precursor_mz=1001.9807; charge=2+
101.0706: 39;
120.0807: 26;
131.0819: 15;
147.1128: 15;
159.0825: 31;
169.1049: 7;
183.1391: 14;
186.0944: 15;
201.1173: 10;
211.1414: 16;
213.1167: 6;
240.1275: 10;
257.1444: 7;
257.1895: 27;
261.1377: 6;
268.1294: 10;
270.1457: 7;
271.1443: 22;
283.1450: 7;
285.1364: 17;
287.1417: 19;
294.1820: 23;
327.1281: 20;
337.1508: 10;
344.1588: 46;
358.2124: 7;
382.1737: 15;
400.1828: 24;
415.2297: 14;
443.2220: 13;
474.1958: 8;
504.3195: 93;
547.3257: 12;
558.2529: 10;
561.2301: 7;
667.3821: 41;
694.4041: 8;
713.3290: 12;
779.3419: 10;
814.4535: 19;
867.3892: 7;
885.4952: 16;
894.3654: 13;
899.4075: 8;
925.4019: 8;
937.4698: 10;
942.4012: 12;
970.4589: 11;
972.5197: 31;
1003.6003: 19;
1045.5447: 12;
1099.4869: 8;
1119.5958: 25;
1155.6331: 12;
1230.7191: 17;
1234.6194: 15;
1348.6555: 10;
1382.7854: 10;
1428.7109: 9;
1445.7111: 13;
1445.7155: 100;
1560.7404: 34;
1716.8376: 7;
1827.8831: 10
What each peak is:
mz,ion
147.1128,y1
294.1820,y2
504.3195,y4
667.3821,y5
814.4535,y6
885.4952,y7
972.5197,y8
1119.5958,y9
1234.6194,y10
1348.6555,y11
1445.7111,y12
1560.7404,y13
1716.8376,y15
344.1588,b4
443.2220,b5
558.2529,b6
1827.8831,y16-NH3
327.1281,b4-NH3
131.0819,a2
415.2297,a5
358.2124,int(PLF)
400.1828,int(QGVD)
474.1958,int(PNDF)
561.2301,int(PNDFS)
101.0706,imm Q
120.0807,imm F
Ranked matches:
  SAQGVDPNDFSAFYPLFK	high, 99%
Formula: C94H131N21O28 | Monoisotopic mass: 2001.9472 Da | Explained intensity: 51%

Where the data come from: Protease for the digest: trypsin.